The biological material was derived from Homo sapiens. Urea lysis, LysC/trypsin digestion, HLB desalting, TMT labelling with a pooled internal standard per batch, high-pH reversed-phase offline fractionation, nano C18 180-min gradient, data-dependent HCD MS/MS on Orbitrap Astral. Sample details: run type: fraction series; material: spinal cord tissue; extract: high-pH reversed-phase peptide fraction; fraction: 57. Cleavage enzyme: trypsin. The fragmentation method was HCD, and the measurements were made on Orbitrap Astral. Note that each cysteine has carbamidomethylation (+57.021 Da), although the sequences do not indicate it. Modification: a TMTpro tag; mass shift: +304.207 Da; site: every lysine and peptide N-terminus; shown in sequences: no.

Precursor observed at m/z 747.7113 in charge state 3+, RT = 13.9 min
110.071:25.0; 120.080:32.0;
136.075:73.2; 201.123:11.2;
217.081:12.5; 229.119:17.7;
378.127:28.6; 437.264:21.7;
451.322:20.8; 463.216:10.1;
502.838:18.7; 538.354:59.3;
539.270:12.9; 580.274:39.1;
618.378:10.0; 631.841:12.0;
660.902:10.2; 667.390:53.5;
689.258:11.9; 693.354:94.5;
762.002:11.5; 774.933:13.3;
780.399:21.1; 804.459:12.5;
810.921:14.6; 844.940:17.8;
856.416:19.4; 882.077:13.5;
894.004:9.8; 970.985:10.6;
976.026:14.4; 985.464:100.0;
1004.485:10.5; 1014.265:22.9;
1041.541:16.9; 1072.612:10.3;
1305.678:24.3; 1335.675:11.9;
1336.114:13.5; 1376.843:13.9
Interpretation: DCLYEVFDDLESK (99%)
Molecular formula: C87[13C]14H155N17[15N]4O33S
Precursor mass error: -2.1 ppm
Source protein: Protein FAM118B (FAM118B, Q9BPY3)
Observed mass: 2240.112 Da
Stretches of unproven order: D1-C2, V6-L10
Fragment annotation: 120.080 is imm F, 136.075 is imm Y, 201.123 is int. EV-CO, 217.081 is int. ES, 229.119 is int. EV, 378.127 is int. FDD, 451.322 is y(1), 538.354 is y(2), 580.274 is b(2), 667.390 is y(3), 693.354 is b(3), 856.416 is b(4), 985.464 is b(5)